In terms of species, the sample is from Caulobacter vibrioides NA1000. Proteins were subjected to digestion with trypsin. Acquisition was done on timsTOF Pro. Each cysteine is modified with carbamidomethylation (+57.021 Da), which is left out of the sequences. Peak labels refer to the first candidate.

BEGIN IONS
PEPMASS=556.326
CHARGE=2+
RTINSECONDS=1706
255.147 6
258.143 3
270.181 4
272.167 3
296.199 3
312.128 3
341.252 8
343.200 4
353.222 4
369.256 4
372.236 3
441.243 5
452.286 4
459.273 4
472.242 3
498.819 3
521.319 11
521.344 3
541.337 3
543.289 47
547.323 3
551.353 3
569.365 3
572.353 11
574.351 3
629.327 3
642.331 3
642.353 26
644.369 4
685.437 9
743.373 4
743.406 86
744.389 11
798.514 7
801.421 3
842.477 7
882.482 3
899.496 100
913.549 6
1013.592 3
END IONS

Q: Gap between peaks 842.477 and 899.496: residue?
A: They sit 57.019 apart, and that matches glycine (G) (residue mass 57.021).

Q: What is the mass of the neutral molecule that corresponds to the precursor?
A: Neutral mass = 2 × (m/z − 1.00728) = 1110.637 Da.

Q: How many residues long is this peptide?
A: 11 residues long.

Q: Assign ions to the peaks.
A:
- 272.167: y2
- 543.289: y5
- 642.353: y6
- 743.406: y7
- 842.477: y8
- 899.496: y9
- 270.181: b3
- 569.365: b6
- 255.147: y2-NH3
- 441.243: y9-H2O 2+
- 452.286: b5-H2O
- 551.353: b6-H2O
- 547.323: p-H2O 2+
- 258.143: int(GVT)

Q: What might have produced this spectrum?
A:
  VIGVTVAEAPR, 99%
Likely co-fragmented peptide: AKDLIILNGR (2+, m/z 556.84): b5 541.337, y5 572.353, y6 685.437, y8 913.549